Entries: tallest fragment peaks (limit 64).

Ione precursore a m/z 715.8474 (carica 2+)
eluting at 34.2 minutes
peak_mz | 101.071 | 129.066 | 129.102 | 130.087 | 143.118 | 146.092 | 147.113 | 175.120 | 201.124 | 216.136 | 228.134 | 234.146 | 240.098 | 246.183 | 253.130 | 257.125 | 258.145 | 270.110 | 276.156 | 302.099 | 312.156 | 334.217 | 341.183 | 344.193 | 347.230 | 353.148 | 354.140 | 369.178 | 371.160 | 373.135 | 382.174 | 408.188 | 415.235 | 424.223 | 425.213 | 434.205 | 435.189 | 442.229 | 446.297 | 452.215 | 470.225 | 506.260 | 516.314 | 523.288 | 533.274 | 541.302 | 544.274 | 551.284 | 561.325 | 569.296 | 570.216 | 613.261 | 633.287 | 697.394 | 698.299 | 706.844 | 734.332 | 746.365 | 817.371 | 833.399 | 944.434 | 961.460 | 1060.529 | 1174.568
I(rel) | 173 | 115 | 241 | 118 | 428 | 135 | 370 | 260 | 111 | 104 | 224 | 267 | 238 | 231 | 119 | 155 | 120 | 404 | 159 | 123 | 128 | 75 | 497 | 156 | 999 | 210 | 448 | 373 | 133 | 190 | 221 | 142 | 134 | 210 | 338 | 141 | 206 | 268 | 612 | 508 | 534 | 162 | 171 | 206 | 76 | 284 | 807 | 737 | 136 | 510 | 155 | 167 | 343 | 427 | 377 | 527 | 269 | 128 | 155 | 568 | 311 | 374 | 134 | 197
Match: QQNVQSINQDEK (confident)
Modifications: none; Formula: C57H95N19O24; Intensity explained: 27%; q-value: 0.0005; Source protein: WASH complex subunit 4 (WASHC4, A0A8V0YBS7); Position in protein: 1090-1101; Taxon: Gallus gallus; Residues the ladder does not order: N8-D10
Peak labels: y1 +K at 147.113, y2 +E at 276.156, y5 +NQD at 633.287, y6 +I at 746.365, y7 +S at 833.399, y8 +Q at 961.460, y9 +V at 1060.529, y10 +N at 1174.568, b2 +QQ at 257.125, y1-H2O at 129.102, y1-NH3 at 130.087, y2-H2O at 258.145, y8-NH3 at 944.434, b2-NH3 at 240.098, b3-NH3 at 354.140, a1 at 101.071, precursor-H2O^2+ at 706.844, internal QDE at 373.135

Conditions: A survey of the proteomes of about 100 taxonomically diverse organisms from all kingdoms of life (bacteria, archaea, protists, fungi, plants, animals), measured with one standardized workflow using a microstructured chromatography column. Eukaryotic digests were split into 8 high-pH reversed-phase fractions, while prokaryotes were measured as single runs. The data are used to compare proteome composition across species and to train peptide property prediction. Sample conditions: organism: Gallus gallus; fraction: high-pH fraction 7. enzyme=trypsin. Acquisition: HCD on Q Exactive.